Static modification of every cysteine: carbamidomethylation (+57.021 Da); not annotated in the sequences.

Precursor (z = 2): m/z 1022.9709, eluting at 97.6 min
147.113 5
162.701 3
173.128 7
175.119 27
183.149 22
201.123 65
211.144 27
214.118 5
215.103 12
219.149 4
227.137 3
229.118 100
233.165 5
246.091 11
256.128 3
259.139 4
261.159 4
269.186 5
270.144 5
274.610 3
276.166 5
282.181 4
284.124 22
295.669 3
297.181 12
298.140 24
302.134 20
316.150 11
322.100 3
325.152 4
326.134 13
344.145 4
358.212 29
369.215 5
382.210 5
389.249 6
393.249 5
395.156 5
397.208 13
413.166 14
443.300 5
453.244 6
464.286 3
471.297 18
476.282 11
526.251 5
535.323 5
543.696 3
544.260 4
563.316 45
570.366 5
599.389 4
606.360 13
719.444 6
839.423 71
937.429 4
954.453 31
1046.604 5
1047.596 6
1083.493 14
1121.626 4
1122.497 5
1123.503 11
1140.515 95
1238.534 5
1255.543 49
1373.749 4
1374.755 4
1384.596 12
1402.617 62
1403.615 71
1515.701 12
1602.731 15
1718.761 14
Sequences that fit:
1. VEVDSLFDGEDFESSLTR (prob. 98%)
Formula: C88H133N21O35 | Mass error: -0.0 ppm | Bond coverage: 14 of 17 | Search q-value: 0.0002 | Neutral mass: 2043.927 Da
Peaks accounted for: [(175.119, "y1+"), (276.166, "y2+"), (389.249, "y3+"), (476.282, "y4+"), (563.316, "y5+"), (839.423, "y7+"), (954.453, "y8+"), (1083.493, "y9+"), (1140.515, "y10+"), (1255.543, "y11+"), (1402.617, "y12+"), (1515.701, "y13+"), (1602.731, "y14+"), (229.118, "b2+"), (259.139, "y2-NH3+"), (937.429, "y8-NH3+"), (1122.497, "y10-H2O+"), (1384.596, "y12-H2O+"), (201.123, "a2+"), (215.103, "int VD"), (233.165, "int LF-CO"), (261.159, "int LF"), (284.124, "int VDS-H2O"), (298.140, "int DSL-H2O"), (302.134, "int VDS"), (316.150, "int DSL"), (326.134, "int EVD-H2O"), (344.145, "int EVD"), (1403.615, "y12+ isotope")]

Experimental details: Source species: Saccharomyces cerevisiae. Sample details: medium: YPD. Digestion enzyme: trypsin. For these measurements the instrument was Q Exactive HF.